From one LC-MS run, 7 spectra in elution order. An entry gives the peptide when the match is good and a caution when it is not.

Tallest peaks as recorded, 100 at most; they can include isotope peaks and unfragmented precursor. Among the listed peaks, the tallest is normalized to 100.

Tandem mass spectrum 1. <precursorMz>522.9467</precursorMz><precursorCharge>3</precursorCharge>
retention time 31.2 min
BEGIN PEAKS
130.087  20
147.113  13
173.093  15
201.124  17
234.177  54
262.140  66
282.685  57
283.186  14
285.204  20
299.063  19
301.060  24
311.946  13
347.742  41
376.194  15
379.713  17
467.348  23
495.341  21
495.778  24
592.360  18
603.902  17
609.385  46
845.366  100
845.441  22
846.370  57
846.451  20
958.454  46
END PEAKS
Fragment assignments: 147.113 is y1, 262.140 is y2, 845.366 is y7, 958.454 is y8, 285.204 is b2, 495.341 is b4, 609.385 is b5, 495.778 is b8++, 130.087 is y1-NH3, 592.360 is b5-NH3, 467.348 is a4, 201.124 is int(LS), 846.370 is y7 isotope
Best match: RKPLNIDH(ox)LSDDK
Match probability: 75%

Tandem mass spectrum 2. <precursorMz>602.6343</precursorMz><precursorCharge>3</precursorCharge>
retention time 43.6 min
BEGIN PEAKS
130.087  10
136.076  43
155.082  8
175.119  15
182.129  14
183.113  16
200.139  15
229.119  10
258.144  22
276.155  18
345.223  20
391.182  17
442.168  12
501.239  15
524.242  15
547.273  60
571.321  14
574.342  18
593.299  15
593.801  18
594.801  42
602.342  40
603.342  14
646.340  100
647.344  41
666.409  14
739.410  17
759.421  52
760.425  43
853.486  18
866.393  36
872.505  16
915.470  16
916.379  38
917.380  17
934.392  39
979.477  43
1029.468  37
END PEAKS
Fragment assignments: 276.155 is y2, 391.182 is y3, 547.273 is y4, 646.340 is y5, 759.421 is y6, 872.505 is y7, 934.392 is b9, 524.242 is b10++, 130.087 is y1-NH3, 258.144 is y2-H2O, 916.379 is b9-H2O, 1029.468 is b10-H2O, 136.076 is immonium Y, 647.344 is y5 isotope, 760.425 is y6 isotope, 917.380 is b9-H2O isotope
Best match: YGTDHTSATLIVK(fo)DEK
Match probability: 40%

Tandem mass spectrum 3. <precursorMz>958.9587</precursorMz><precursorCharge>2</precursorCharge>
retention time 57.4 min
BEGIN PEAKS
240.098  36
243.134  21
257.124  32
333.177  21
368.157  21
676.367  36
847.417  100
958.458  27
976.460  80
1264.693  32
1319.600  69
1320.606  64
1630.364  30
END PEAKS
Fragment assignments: 333.177 is y2, 847.417 is y7, 976.460 is y8, 1319.600 is y11, 243.134 is b2, 257.124 is int(QQ), 1320.606 is y11 isotope
Best match: LEQQVDDLEGSLEQE(cam)K
Match probability: 30%

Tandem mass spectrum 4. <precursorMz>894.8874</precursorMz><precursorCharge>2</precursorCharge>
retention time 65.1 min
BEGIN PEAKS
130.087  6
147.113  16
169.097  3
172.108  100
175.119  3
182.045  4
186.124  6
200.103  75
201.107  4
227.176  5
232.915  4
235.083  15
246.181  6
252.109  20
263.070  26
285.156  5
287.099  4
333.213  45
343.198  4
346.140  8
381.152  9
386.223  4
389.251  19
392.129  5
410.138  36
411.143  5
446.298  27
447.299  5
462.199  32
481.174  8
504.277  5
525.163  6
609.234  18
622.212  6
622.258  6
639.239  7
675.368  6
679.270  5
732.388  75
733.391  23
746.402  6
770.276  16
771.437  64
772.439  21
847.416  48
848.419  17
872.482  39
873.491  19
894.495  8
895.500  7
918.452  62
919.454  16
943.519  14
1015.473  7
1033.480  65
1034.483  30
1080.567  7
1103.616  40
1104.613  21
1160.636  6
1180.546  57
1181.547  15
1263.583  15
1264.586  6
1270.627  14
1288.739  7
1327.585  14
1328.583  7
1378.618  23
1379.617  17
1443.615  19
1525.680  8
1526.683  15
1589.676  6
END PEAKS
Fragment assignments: 147.113 is y1, 246.181 is y2, 333.213 is y3, 446.298 is y4, 675.368 is y7, 732.388 is y8, 847.416 is y9, 918.452 is y10, 1033.480 is y11, 1180.546 is y12, 1327.585 is y13, 1589.676 is y15, 200.103 is b2, 462.199 is b4, 609.234 is b5, 130.087 is y1-NH3, 1015.473 is y11-H2O, 1263.583 is y13-CH4SO, 1378.618 is y14-CH4SO, 1525.680 is y15-CH4SO, 172.108 is a2, 263.070 is int(DM(ox)), 287.099 is int(DGGG), 410.138 is int(FDM(ox)), 481.174 is int(AFDM(ox)), 525.163 is int(DM(ox)FD), 201.107 is b2 isotope, 411.143 is int(FDM(ox)) isotope, 447.299 is y4 isotope, 733.391 is y8 isotope, 848.419 is y9 isotope, 919.454 is y10 isotope, 1034.483 is y11 isotope, 1181.547 is y12 isotope, 1264.586 is y13-CH4SO isotope, 1328.583 is y13 isotope, 1379.617 is y14-CH4SO isotope
Best match: (cam)-AAFDM(ox)FDADGGGDISVK
Match probability: 70%

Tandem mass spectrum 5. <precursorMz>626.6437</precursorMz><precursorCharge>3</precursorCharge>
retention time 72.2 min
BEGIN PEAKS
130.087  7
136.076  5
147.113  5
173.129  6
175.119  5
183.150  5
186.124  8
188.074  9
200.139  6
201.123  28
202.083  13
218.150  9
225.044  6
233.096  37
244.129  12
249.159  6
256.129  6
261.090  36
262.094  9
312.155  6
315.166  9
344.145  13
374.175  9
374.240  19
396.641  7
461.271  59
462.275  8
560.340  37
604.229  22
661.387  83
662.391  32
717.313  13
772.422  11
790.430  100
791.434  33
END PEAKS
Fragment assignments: 147.113 is y1, 218.150 is y2, 374.240 is y3, 461.271 is y4, 560.340 is y5, 661.387 is y6, 790.430 is y7, 261.090 is b2, 374.175 is b3, 604.229 is b5, 717.313 is b6, 130.087 is y1-NH3, 200.139 is y2-H2O, 201.123 is y2-NH3, 772.422 is y7-H2O, 233.096 is a2, 202.083 is int(SN), 244.129 is int(SK(fo)), 315.166 is int(SK(fo)A), 344.145 is int(IDD), 262.094 is b2 isotope, 462.275 is y4 isotope, 662.391 is y6 isotope, 791.434 is y7 isotope
Best match: MEIDDLASNVETVSK(fo)AK
Match probability: 90%

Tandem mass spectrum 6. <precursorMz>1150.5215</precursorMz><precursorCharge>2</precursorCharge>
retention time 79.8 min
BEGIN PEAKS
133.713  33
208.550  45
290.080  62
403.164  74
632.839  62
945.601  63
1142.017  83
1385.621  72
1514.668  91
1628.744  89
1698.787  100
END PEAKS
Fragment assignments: no ion series assigned
Best match: no confident match

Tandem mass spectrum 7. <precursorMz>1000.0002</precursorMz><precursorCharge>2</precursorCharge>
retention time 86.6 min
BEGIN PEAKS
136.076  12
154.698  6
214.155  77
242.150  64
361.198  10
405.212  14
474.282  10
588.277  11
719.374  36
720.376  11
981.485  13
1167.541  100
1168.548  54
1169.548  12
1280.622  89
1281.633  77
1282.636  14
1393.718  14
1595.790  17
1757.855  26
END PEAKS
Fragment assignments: 361.198 is y2, 474.282 is y3, 981.485 is y7, 1167.541 is y9, 1280.622 is y10, 1393.718 is y11, 1757.855 is y14, 242.150 is b2, 405.212 is b3, 719.374 is b6, 588.277 is b5-H2O, 214.155 is a2, 136.076 is immonium Y, 720.376 is b6 isotope, 1168.548 is y9 isotope, 1169.548 is y9 2nd isotope, 1281.633 is y10 isotope, 1282.636 is y10 2nd isotope
Best match: (cam)-ALYSNILGEENTYLWR
Match probability: 75%

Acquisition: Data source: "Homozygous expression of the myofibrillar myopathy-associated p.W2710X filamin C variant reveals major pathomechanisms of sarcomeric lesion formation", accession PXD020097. Origin (species): Mus musculus. Sample conditions: material: soleus muscle fiber sarcoplasm, laser-microdissected; extract: tryptic digest. Digestion enzyme: trypsin. Recorded on Q Exactive.